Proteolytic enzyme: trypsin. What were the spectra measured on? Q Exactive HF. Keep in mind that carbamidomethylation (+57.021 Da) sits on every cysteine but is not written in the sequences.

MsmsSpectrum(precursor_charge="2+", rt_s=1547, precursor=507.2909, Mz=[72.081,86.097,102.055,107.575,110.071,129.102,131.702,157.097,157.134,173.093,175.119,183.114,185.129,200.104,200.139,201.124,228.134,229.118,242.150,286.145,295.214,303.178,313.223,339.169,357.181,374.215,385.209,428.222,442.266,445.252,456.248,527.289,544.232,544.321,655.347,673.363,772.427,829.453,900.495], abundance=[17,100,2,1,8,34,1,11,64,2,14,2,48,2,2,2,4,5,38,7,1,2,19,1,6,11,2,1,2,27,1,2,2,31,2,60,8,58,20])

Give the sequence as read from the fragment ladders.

Precursor m/z = 507.2909, charge = 2+, neutral mass = 1012.567 Da.

We read the y series from the C-terminus, starting from water plus a proton (19.018):
y1 175.119: +156.101 = R
y2 303.178: +128.059 = Q
y3 374.215: +71.037 = A
y4 445.252: +71.037 = A
y5 544.321: +99.069 = V
y6 673.363: +129.042 = E
y7 772.427: +99.064 = V
y8 829.453: +57.026 = G
y9 900.495: +71.042 = A
Subtract the last y ion from the whole peptide (MH+): 113.08 = L/I

Beginning at a proton (1.007), read the b ions from the N-terminus:
b2 185.129: +184.122 = maybe A + L/I; order not shown
b3 242.150: +57.021 = G

So the match is LAGVEVAAQR, and its mass works out to 1012.567 Da. The ladders do not distinguish L from I.

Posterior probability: 99%
Peaks accounted for: immonium L/I at 86.097, a2 at 157.134, y6 at 673.363, y8 at 829.453, b2 at 185.129, b3 at 242.150, GV-CO internal at 129.102, y5 at 544.321, y4 at 445.252, y9 at 900.495, immonium V at 72.081, y1 at 175.119, y3 at 374.215, GV internal at 157.097, y7 at 772.427, VE internal at 229.118, AGV internal at 228.134, y2 at 303.178, GVEV internal at 385.209, y5-NH3 at 527.289, immonium E at 102.055, VE-CO internal at 201.124, AQ internal at 200.104, y6-H2O at 655.347, y4-NH3 at 428.222